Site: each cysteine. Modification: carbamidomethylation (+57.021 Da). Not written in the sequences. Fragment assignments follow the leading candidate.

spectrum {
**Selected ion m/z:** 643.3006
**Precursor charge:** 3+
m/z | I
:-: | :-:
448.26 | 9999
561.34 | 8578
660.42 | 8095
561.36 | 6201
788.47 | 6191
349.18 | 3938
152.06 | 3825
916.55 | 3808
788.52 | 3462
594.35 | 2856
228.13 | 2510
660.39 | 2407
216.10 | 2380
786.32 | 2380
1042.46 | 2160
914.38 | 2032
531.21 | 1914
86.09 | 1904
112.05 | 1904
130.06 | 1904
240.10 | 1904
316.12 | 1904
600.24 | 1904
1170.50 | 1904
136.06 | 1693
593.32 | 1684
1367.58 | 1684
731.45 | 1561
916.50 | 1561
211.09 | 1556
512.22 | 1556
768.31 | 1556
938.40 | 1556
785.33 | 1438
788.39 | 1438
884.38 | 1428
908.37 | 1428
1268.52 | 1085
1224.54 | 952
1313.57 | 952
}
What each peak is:
mz,ion
349.18,y3 +SSR
448.26,y4 +V
561.34,y5 +L
660.42,y6 +V
731.45,y7 +A
788.47,y8 +G
216.10,b2 +SQ
531.21,b5 +EGE
600.24,b6-H3PO4
786.32,b7-H3PO4
914.38,b8-H3PO4
1170.50,b11-H3PO4
316.12,int. EGE
Call: SQEGES(+79.97)WQQGAVLVSSR - good, 85% / S(+79.97)QEGESWQQGAVLVSSR - speculative, 10%
Molecular formula: C77H123N24O32P
Monoisotopic mass: 1926.8473 Da
Mass error: +16.9 ppm
Backbone bonds with an ion: 8 of 16
Protein: Sulfur carrier protein FdhD (fdhD, Q8X8B5)
Residues: 203-219
Organism: Escherichia coli
Measured neutral mass: 1926.880 Da
Order taken from the database: S1-Q2, E3-E5, S6-Q9, S15-R17

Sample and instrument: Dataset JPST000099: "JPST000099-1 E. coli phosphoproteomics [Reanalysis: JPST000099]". The specimen is from Escherichia coli. Sample details: extract: phosphopeptide enrichment. Proteins were proteolysed with trypsin. The measurements were made on TripleTOF 5600.